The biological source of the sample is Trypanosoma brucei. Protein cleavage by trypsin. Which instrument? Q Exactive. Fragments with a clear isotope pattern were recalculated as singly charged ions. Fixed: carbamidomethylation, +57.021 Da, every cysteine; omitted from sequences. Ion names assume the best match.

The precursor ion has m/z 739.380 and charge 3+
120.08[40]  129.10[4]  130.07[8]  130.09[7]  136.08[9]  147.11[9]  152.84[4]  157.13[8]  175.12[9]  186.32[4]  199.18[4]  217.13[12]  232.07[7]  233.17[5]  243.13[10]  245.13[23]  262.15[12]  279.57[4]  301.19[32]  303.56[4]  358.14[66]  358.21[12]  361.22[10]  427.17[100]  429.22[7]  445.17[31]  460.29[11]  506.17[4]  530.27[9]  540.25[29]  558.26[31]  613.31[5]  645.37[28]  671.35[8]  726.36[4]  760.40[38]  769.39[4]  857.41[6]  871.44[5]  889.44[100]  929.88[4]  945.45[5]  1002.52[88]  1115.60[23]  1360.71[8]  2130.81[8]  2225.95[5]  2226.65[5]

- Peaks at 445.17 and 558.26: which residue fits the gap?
  Gap of 113.09 observed, consistent with residue mass 113.08 for leucine or isoleucine (L/I).

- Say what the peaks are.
  175.12 y1 +R
262.15 y2 +S
361.22 y3 +V
460.29 y4 +V
645.37 y6 +NA
760.40 y7 +D
889.44 y8 +E
1002.52 y9 +L
1115.60 y10 +L
358.14 b3 +[Gln->pyro-Glu]-QVM[Oxidation]
445.17 b4 +S
558.26 b5 +L
671.35 b6 +I
857.41 b8 +DA
245.13 y2-NH3
871.44 y8-H2O
427.17 b4-H2O
540.25 b5-H2O
530.27 a5
243.13 internal LE
358.21 internal PFL
120.08 F immonium

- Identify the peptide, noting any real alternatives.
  {"[Gln->pyro-Glu]-QVM[Oxidation]SLIDAPFLLEDNAVVSR": 0.99}

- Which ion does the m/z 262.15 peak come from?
  The ion y2 accounts for m/z 262.15: the last 2 residues (SR), charge 1+.

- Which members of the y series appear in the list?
  y1, y2, y3, y4, y6, y7, y8, y9 and y10.

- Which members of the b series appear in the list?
  b3, b4, b5, b6 and b8.

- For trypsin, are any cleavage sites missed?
  None were missed.